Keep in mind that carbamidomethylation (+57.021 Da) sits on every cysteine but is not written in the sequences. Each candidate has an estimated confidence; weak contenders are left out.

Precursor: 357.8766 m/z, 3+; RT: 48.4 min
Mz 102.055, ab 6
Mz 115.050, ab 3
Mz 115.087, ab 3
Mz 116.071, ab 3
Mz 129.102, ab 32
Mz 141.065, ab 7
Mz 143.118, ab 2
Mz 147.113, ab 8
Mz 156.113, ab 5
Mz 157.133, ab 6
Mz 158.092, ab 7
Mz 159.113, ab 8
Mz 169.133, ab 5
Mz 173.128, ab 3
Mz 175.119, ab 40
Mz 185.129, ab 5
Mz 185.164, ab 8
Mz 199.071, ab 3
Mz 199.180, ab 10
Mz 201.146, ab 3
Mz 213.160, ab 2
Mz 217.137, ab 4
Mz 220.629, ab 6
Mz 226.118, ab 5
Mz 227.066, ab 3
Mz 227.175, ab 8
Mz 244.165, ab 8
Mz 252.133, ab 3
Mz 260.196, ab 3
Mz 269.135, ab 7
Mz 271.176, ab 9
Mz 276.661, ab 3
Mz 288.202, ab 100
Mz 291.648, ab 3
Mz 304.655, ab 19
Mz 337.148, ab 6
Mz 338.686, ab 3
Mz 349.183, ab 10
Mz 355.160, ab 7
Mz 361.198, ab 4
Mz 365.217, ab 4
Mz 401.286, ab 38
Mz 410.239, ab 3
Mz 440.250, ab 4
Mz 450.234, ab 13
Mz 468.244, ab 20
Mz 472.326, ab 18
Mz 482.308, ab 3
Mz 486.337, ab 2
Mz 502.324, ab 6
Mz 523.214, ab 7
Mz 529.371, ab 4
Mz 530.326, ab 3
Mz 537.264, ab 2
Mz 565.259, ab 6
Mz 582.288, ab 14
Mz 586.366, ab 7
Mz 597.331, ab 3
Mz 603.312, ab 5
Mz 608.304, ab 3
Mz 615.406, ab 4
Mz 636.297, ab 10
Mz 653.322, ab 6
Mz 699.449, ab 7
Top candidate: EDKLNALIR 99%
Chemical formula: C46H82N14O15
Explained intensity: 56%
Taxon: Marchantia polymorpha
Stretches of unproven order: E1-K3
Ions assigned:
102.055: a1+
157.133: int. AL-CO
158.092: y1-NH3+
175.119: y1+
185.129: int. AL
199.180: int. LI-CO
201.146: y3++
227.066: b2-H2O+
227.175: int. LI
271.176: y2-NH3+
288.202: y2+
291.648: b5-H2O++
355.160: b3-H2O+
401.286: y3+
440.250: b8-H2O++
468.244: b4-H2O+
472.326: y4+
582.288: b5-H2O+
586.366: y5+
653.322: b6-H2O+
699.449: y6+

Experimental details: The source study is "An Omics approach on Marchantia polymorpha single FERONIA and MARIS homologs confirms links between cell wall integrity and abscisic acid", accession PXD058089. The sample material stems from Marchantia polymorpha. The sample: run type: fraction series; material: thallus with rhizoids; pooled conditions: Tak-1, Tak-2, Mpfer-1, Mpmri-1; extract: strong cation exchange fractionation; fraction: SCX fraction 7. Proteins were cut into peptides with trypsin. The instrument was Q Exactive Plus, and the fragmentation method was HCD.